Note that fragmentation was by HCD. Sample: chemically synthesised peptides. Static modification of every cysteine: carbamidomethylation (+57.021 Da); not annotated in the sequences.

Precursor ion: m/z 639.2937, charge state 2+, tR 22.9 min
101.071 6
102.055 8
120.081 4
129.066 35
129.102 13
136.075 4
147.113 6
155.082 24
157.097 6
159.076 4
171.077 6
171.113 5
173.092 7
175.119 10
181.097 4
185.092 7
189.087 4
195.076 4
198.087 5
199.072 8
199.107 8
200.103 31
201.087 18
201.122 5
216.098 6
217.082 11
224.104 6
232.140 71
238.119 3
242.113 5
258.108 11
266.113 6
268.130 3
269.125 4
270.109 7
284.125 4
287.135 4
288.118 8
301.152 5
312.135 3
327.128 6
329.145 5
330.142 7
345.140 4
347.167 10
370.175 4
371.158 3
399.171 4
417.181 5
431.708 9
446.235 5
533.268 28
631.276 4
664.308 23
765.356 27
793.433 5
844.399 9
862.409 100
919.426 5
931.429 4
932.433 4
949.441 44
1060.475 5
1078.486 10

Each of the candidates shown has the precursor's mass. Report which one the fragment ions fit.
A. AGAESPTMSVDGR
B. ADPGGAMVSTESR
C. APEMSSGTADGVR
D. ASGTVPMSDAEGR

Answer: A

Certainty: near certain
Marked peaks: 175.119 = y1, 232.140 = y2, 347.167 = y3, 446.235 = y4, 533.268 = y5, 664.308 = y6, 765.356 = y7, 862.409 = y8, 431.708 = y8^2, 949.441 = y9, 1078.486 = y10, 129.066 = b2, 200.103 = b3, 329.145 = b4, 330.142 = y3-17, 844.399 = y8-18, 1060.475 = y10-18, 101.071 = a2, 301.152 = a4, 157.097 = internal-SP-28, 171.113 = internal-PT-28, 173.092 = internal-AE-28, 181.097 = internal-PT-18, 185.092 = internal-SP, 189.087 = internal-ES-28, 199.072 = internal-ES-18, 199.107 = internal-PT, 201.087 = internal-AE, 217.082 = internal-ES, 258.108 = internal-GAE, 270.109 = internal-AES-18, 288.118 = internal-AES, 345.140 = internal-GAES, 417.181 = internal-SPTM, 631.276 = internal-PTMSVD, 102.055 = imm(E)